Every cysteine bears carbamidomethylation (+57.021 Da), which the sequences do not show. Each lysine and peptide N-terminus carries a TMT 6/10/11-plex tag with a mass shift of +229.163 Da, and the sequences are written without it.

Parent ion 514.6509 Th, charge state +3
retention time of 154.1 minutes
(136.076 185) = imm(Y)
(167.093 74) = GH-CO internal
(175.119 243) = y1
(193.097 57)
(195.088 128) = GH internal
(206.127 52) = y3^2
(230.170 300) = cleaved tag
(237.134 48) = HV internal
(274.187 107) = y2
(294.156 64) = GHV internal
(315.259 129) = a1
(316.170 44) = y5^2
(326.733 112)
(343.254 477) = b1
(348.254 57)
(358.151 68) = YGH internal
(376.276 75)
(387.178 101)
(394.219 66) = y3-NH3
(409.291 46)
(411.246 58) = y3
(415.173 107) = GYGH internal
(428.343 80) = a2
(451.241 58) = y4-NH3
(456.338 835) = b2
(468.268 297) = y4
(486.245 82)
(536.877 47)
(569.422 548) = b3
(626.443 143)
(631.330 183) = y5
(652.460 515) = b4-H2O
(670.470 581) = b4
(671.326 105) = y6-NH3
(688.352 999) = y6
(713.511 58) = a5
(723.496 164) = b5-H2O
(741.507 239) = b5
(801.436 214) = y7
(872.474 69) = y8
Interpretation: LLLTAIGYGHVR
ID confidence: confident, 99%
Other possibilities: none close
Formula: C69[13C]4H121N18[15N]O17
Calculated monoisotopic mass: 1540.9292 Da
Error: +1.1 ppm
Intensity explained: 91%
Backbone bonds with an ion: 11 of 11

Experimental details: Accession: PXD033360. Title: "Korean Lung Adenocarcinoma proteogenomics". Species sampled: Homo sapiens. Proteins were digested with trypsin. Acquired on Q Exactive with HCD.